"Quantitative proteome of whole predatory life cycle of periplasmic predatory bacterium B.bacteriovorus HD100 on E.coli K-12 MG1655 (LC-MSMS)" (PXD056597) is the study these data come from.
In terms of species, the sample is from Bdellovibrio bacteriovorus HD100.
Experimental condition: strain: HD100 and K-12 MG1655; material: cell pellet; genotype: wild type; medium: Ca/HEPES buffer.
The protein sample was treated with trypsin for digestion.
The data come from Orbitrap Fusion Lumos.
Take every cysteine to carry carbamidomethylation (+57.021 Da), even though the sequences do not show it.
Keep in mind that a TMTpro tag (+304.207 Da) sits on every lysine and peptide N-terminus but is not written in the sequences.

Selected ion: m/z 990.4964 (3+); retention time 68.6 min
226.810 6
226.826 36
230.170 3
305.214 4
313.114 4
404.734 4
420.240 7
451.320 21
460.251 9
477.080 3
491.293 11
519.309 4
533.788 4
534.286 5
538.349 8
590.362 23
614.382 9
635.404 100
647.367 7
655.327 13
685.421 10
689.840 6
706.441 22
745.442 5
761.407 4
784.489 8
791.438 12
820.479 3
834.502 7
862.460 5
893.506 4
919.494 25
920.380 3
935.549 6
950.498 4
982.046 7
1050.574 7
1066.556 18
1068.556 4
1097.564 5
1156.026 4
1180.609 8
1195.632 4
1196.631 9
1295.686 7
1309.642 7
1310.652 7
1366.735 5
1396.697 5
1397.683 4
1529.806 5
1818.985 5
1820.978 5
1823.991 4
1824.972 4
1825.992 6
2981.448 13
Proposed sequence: WVSNQFNESYSSSVDTGAAPSK, probability 0.99
Mods: only the fixed ones
Elemental formula: C118[13C]14H199N29[15N]4O44
Cleavages seen: 14 of 21
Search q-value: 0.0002
Species: Bdellovibrio bacteriovorus
Neutral mass: 2968.467 Da
Assignments:
305.214 → intact tag
451.320 → y1
491.293 → b1
538.349 → y2
590.362 → b2
635.404 → y3
706.441 → y4
791.438 → b4
834.502 → y6
919.494 → b5
935.549 → y7
1050.574 → y8
1066.556 → b6
1180.609 → b7
1309.642 → b8
1310.652 → b8 M+1
Further peaks fit a co-eluting peptide: DVQNTSFVVAYK (2+), giving b2 519.309, y2 614.382, b3 647.367, y3 685.421, b4 761.407, y4 784.489, b5 862.460, b8 1195.632